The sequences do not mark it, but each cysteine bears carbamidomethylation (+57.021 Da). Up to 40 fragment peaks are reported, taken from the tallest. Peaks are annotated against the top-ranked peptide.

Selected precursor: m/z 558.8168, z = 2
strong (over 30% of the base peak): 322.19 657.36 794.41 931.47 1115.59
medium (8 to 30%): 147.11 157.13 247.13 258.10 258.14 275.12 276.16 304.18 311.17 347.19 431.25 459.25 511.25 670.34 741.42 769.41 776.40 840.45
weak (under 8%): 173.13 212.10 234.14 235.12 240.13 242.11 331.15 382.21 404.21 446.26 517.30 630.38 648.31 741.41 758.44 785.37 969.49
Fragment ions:
  147.11 y1 +K
  276.16 y2 +E
  347.19 y3 +A
  404.21 y4 +G
  517.30 y5 +L
  630.38 y6 +I
  758.44 y7 +Q
  258.14 y2-H2O
  741.41 y7-NH3
  242.11 b3-H2O
Shortlist:
* ASTVQILGAEK 0.90
Modifications: none | Calculated mass: 1115.6186 Da | Precursor mass error: +0.4 ppm | Explained intensity: 14% | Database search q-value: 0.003 | Neutral mass: 1115.619 Da | Peptide ends: one end was not made by the enzyme | Stretches of unproven order: A1-V4

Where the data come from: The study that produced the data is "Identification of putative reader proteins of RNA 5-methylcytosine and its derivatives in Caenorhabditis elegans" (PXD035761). The sample was obtained from Caenorhabditis elegans. The sample: material: whole worm lysate, RNA bait pulldown; time: gravid adult; medium: NGM plates with E. coli HB101. Proteolysis: trypsin. The spectra were recorded on Q Exactive. These are deconvoluted peaks, so an ion of higher charge, the precursor included, can appear at its 1+ m/z.